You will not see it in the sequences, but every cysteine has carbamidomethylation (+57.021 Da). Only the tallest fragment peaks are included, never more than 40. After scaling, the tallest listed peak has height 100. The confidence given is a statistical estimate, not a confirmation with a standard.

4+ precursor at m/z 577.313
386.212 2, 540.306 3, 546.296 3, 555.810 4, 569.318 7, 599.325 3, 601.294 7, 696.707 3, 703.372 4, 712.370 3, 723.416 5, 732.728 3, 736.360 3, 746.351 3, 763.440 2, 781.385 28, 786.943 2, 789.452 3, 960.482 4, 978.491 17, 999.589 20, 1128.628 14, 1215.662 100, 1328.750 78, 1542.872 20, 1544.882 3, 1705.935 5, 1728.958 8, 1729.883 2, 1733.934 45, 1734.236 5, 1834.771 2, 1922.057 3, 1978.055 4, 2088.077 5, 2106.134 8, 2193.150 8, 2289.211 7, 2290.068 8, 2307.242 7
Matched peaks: {"546.296": "b9^2+", "555.810": "y9-H2O^2+", "569.318": "y13^3+", "599.325": "y10-H2O^2+", "601.294": "b6", "746.351": "b7-H2O", "763.440": "y12-NH3^2+", "789.452": "y6", "960.482": "b8-H2O", "978.491": "b8", "999.589": "y8", "1128.628": "y9", "1215.662": "y10", "1328.750": "y11", "1542.872": "y12", "1705.935": "y13", "1978.055": "y16", "2088.077": "y17-H2O", "2106.134": "y17", "2193.150": "y18"}
Best match: LSQGSQYK(+86.04)ISEPLHIHQVR
Estimated confidence: 90%
PTMs: hydroxyisobutyrylation on K8
Monoisotopic mass: 2305.2179 Da
Explained intensity: 68%
Bond coverage: 10 of 18
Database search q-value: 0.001
Source protein: Acyl-coenzyme A thioesterase 9, mitochondrial (Acot9, Q9R0X4)
Observed mass: 2305.223 Da
Order not shown by the fragments: G4-Q6, P12-L13, H14-R19

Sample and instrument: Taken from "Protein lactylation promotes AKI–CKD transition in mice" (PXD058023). The origin of the sample is Mus musculus. The sample: material: kidney. Protease: trypsin. Spectra from timsTOF Pro. These are deconvoluted peaks, so an ion of higher charge, the precursor included, can appear at its 1+ m/z.